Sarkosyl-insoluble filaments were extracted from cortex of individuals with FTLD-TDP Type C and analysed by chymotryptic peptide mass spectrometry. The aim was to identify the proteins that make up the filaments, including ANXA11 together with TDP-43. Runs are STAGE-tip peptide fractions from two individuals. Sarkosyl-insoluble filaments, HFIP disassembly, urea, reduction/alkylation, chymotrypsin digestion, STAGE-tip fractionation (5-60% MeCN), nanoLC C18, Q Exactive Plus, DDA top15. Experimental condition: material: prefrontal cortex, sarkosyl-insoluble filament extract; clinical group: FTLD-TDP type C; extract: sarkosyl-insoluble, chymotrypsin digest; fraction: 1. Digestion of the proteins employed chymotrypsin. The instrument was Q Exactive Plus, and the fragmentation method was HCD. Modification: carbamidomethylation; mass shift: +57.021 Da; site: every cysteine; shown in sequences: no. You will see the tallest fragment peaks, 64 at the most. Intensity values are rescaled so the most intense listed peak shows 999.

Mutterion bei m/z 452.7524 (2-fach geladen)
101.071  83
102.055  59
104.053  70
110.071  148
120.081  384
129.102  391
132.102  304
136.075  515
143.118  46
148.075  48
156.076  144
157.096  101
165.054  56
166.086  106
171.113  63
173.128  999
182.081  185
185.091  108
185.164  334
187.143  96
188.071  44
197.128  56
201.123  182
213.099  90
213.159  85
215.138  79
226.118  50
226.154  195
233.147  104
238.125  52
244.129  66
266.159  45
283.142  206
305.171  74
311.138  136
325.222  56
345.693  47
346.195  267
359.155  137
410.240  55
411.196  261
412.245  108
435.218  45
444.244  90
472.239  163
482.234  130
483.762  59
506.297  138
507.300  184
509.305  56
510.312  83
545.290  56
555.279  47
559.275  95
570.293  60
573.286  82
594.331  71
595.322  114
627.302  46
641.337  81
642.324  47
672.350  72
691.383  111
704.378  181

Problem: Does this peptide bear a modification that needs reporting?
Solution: No modifications to list.

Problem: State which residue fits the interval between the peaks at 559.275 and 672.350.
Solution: Gap: 113.075 | Match: leucine or isoleucine (L/I) | Residue mass: 113.084

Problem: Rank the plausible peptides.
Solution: TVDKDITL 99%

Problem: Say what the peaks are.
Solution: 132.102 is y1 | 173.128 is a2 | 201.123 is b2 | 215.138 is y2-H2O | 233.147 is y2 | 359.155 is internal-DKD | 444.244 is b4 | 472.239 is internal-DKDI | 559.275 is b5 | 672.350 is b6 | 704.378 is y6

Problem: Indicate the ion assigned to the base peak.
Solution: The m/z 173.128 peak is a2, meaning the first 2 residues (TV), charge 1+, minus CO.

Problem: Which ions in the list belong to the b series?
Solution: b2, b4, b5 and b6.

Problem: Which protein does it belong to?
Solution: Kinesin-1 heavy chain (KIF5B, P33176), residues 391 to 398.